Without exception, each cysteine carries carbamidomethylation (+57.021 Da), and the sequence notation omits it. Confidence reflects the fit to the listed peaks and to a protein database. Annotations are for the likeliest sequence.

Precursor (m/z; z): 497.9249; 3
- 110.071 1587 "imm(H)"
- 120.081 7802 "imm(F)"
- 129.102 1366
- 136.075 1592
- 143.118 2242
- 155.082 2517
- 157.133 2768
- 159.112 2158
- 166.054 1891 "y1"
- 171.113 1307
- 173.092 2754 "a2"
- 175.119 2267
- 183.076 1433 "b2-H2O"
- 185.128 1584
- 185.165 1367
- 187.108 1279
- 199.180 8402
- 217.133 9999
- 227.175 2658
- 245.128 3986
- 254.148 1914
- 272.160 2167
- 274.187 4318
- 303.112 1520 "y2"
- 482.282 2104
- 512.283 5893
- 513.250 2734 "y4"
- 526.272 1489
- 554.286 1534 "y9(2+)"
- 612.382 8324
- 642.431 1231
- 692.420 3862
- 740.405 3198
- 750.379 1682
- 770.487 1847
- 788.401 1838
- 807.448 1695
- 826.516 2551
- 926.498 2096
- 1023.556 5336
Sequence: EAALATFFKPIHM[+15.9949] (probable, 90%)
Modified residues: oxidation on M13 | Chemical formula: C70H106N16O18S | Calculated monoisotopic mass: 1490.7592 Da | Cleavages seen: 4 of 12

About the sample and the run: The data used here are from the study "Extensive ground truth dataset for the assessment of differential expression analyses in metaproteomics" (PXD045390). The protease here was trypsin. For these measurements the instrument was Orbitrap Exploris 480 and fragmentation was done by HCD.